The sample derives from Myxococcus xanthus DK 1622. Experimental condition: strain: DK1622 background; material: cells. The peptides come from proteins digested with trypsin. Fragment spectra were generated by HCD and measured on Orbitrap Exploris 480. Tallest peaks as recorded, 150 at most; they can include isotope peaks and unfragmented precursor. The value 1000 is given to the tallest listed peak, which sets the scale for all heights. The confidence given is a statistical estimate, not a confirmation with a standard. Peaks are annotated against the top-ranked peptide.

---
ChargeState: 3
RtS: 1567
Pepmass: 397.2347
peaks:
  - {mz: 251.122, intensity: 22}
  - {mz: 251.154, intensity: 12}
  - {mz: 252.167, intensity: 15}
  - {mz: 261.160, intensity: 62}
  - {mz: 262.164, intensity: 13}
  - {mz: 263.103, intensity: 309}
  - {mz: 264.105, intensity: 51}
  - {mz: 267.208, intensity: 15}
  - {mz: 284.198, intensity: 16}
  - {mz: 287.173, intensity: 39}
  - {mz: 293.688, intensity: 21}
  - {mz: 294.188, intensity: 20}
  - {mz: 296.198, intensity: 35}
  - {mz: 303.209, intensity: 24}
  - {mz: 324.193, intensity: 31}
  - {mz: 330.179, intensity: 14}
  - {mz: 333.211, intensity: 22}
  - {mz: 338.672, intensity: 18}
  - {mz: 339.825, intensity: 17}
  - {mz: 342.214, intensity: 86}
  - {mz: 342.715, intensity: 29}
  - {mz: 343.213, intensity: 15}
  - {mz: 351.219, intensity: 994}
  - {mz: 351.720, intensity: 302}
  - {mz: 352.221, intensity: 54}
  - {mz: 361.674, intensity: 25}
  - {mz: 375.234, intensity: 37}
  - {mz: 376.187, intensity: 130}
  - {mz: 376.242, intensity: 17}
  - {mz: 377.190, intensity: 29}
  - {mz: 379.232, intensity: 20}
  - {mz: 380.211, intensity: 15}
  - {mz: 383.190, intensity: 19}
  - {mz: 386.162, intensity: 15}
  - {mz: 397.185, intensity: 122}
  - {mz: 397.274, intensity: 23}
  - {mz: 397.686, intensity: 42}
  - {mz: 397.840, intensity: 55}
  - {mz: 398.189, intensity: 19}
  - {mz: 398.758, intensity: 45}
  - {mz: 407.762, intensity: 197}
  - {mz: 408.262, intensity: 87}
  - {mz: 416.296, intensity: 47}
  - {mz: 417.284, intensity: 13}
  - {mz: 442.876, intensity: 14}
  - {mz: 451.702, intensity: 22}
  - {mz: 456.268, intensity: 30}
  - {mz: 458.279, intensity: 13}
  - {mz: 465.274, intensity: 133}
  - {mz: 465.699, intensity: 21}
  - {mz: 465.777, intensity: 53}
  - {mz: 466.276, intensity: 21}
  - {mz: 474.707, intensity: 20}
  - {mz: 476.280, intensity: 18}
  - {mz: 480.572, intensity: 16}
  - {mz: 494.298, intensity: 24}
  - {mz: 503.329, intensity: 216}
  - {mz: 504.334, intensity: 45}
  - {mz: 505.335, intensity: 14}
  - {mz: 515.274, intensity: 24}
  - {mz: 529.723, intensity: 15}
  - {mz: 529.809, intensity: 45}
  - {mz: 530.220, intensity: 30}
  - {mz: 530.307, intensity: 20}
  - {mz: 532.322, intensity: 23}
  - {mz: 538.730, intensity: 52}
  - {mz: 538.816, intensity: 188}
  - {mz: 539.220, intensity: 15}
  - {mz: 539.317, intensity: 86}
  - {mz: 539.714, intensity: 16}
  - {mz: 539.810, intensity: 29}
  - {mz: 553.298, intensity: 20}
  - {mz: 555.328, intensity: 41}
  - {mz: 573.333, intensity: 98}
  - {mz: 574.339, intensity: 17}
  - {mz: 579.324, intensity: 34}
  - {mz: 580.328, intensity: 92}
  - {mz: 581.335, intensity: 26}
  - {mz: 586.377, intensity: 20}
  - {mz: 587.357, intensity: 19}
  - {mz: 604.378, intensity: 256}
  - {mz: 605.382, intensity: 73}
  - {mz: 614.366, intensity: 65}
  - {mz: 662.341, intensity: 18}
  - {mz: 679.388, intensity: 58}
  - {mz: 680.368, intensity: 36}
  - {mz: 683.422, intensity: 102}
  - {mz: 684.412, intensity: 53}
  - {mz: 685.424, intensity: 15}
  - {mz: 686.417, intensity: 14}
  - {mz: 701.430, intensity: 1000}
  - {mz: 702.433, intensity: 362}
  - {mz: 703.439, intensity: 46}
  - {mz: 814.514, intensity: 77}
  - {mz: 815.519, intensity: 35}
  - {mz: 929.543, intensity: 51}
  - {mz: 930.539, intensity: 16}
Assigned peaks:
y4²⁺: 252.167
b2: 261.160
b2 13C: 262.164
internal-FD: 263.103
internal-FD 13C: 264.105
y5-H2O²⁺: 293.688
y6-H2O²⁺: 342.214
y6-H2O²⁺ 13C: 342.715
y6²⁺: 351.219
y6²⁺ 13C: 351.720
y6²⁺ 13C2: 352.221
b3: 376.187
b3 13C: 377.190
y7²⁺: 407.762
y7²⁺ 13C: 408.262
y3: 416.296
y8-H2O²⁺: 456.268
y8²⁺: 465.274
y8²⁺ 13C: 465.777
y8²⁺ 13C2: 466.276
y4: 503.329
y4 13C: 504.334
y4 13C2: 505.335
y9-H2O²⁺: 529.809
y9-H2O²⁺ 13C: 530.307
internal-PTSLR: 555.328
y5-NH3: 587.357
y5: 604.378
y5 13C: 605.382
y6-H2O: 683.422
y6: 701.430
y6 13C: 702.433
y6 13C2: 703.439
y7: 814.514
y7 13C: 815.519
y8: 929.543
y8 13C: 930.539
Ranked matches:
1. LFDLPTSLRK - 99%
Theoretical neutral mass: 1188.6867 Da
Cleavages seen: 6 of 9
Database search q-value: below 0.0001
Order not shown by the fragments: L1-F2, L8-K10